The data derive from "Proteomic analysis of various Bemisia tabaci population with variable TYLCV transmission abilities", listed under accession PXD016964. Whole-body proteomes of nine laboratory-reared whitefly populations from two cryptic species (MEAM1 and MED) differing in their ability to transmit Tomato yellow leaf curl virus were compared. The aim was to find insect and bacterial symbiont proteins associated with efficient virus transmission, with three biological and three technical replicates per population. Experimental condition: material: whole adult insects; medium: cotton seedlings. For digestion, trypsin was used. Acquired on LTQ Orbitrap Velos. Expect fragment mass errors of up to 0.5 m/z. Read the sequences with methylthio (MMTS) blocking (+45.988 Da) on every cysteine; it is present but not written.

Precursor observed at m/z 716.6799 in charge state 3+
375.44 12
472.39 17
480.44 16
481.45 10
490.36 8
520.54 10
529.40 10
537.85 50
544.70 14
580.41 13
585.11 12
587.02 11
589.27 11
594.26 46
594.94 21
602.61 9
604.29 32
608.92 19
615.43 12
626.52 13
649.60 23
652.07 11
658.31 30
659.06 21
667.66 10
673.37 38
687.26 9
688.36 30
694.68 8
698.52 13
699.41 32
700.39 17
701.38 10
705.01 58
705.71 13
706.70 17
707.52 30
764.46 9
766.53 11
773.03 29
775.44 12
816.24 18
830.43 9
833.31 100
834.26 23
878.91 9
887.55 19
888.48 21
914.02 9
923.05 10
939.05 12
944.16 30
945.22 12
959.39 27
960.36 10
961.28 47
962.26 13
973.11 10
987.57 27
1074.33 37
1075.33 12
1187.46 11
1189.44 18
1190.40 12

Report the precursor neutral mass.
2147.018 Da, the result of (m/z minus 1.00728) times 3.

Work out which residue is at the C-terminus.
Arginine (R).

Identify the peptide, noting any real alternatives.
GRVFEVSLADLQNDNDAER
Match probability: 99%

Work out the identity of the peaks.
y(4) (490.36) | y(5) (604.29) | y(7) (833.31) | y(8) (961.28) | y(9) (1074.33) | y(10) (1189.44) | y(12)++ (687.26) | b(5) (589.27) | b(6) (688.36) | b(7) (775.44) | b(8) (888.48) | b(9) (959.39) | b(9)++ (480.44) | b(11) (1187.46) | b(11)++ (594.26) | b(12)++ (658.31) | b(14)++ (773.03) | b(16)++ (887.55) | b(17)++ (923.05) | b(18)++ (987.57) | y(7)-NH3 (816.24) | y(9)++ or b(10)++ (537.85) | y(7) M+1 (834.26) | b(9) M+1 (960.36) | y(8) M+1 (962.26) | y(9) M+1 (1075.33) | y(10) M+1 (1190.40)

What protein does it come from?
Small ribosomal subunit protein eS1 (BEMITA_LOCUS1929, A0A9P0EZI5), residues 64 to 82; it is shared, with other genes numbering 1.

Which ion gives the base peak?
It is y(7) at m/z 833.31: the last 7 residues (NDNDAER), charge 1+.

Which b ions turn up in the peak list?
b5, b6, b7, b8, b9, b11, b12, b14, b16, b17 and b18.